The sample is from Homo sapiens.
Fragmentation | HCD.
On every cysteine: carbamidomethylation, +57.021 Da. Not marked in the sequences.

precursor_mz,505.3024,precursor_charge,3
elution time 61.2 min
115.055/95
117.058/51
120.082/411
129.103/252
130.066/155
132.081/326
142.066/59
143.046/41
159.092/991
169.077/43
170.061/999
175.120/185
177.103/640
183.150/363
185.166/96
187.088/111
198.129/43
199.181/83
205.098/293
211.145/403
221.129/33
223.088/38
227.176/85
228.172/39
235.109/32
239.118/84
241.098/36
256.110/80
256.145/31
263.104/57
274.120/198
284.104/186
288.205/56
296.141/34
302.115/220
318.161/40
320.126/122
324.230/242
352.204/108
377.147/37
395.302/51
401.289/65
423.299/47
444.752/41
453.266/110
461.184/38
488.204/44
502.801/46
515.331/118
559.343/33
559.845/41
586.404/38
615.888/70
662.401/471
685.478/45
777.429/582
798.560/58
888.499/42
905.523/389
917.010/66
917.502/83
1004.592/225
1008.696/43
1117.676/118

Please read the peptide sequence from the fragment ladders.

In neutral form, the 3+ precursor at m/z 505.3024 has a mass of 1512.885 Da.

y ladder (C-terminus first), start = water + proton (19.018):
y1 175.120: +156.102 = R
y2 288.205: +113.085 = L/I
y3 401.289: +113.084 = L/I
y4 515.331: +114.042 = N
y5 662.401: +147.070 = F
y6 777.429: +115.028 = D
y7 905.523: +128.094 = K
y8 1004.592: +99.069 = V
y9 1117.676: +113.084 = L/I
Subtracting the last y ion from MH+: 396.22 = a gap (residues unknown)

Sequence with mass gaps: [gap 396.22]LVKDFNLLR. L is written for L/I.

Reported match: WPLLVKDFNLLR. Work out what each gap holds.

WPL accounts for the 396.22 gap (calc. 396.216).
Total: 1512.882 Da calculated, 1512.885 Da from the precursor.

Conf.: confident, 99%
Matched peaks: 175.120 (y1+), 288.205 (y2+), 401.289 (y3+), 515.331 (y4+), 662.401 (y5+), 777.429 (y6+), 905.523 (y7+), 453.266 (y7++), 1004.592 (y8+), 502.801 (y8++), 1117.676 (y9+), 559.343 (y9++), 615.888 (y10++), 888.499 (y7-NH3+), 444.752 (y7-NH3++), 256.145 (a2+), 324.230 (internal-PLL), 377.147 (internal-DFN), 423.299 (internal-PLLV), 120.082 (imm(F)), 159.092 (imm(W)), 559.845 (y9++ isotope)